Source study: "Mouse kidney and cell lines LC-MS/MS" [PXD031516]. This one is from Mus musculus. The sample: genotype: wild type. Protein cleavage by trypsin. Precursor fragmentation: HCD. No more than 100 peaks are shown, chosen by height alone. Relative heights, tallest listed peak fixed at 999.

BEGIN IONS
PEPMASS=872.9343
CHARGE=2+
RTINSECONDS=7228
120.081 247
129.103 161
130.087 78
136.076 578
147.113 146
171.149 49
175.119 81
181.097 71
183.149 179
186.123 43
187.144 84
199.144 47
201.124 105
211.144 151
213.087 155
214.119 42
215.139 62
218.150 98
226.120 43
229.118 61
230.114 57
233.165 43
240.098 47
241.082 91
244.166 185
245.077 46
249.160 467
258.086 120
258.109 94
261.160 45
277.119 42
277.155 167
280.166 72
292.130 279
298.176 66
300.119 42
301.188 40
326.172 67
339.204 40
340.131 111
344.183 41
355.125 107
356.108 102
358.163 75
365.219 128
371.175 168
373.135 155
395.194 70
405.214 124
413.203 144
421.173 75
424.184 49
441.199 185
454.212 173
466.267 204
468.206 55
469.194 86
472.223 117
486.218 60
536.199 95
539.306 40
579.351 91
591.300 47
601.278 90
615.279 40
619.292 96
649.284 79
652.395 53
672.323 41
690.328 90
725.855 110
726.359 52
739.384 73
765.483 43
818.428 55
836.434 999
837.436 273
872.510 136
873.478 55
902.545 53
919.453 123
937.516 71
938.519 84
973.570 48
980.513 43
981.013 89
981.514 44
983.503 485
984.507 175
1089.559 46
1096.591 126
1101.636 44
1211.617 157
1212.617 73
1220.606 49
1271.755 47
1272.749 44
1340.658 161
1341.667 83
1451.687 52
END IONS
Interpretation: IYQEDIFPC[+57.0215]LTFAK
Confidence: 0.99
Molecular formula: C82H121N17O23S | Error: -0.1 ppm | Bond coverage: 12 of 13 | From protein: Rab-3A-interacting protein (Rab3ip, Q68EF0) | Organism: Mus musculus | Observed mass: 1743.854 Da | Residues whose order the peaks leave open: I1-Y2
Peaks accounted for: 836.434: y7, 136.076: immonium Y, 983.503: y8, 249.160: a2, 292.130: internal YQ, 837.436: y7 13C, 120.081: immonium F, 466.267: y4, 984.507: y8 13C, 371.175: internal PC[+57.0215]L, 277.155: b2, 129.103: y1-H2O, 1340.658: y11, 1211.617: y10, 373.135: internal QED, 147.113: y1, 365.219: y3, 1096.591: y9, 405.214: b3, 472.223: internal PC[+57.0215]LT, 725.855: y12-H2O^2+, 355.125: internal QED-H2O, 201.124: y2-NH3, 218.150: y2, 619.292: internal PC[+57.0215]LTF, 536.199: internal YQED, 258.109: internal QE, 579.351: y5, 690.328: internal PC[+57.0215]LTFA, 187.144: internal LT-CO, 1341.667: y11 13C, 649.284: b5, 130.087: y1-NH3, 358.163: internal EDI, 421.173: internal YQE, 739.384: y6, 1212.617: y10 13C, 215.139: internal LT, 229.118: internal DI, 486.218: internal QEDI, 230.114: internal QE-CO, 818.428: y7-H2O, 1451.687: y12-NH3, 726.359: y12-H2O^2+ 13C, 240.098: internal QE-H2O, 245.077: internal ED, 261.160: internal IF, 233.165: internal IF-CO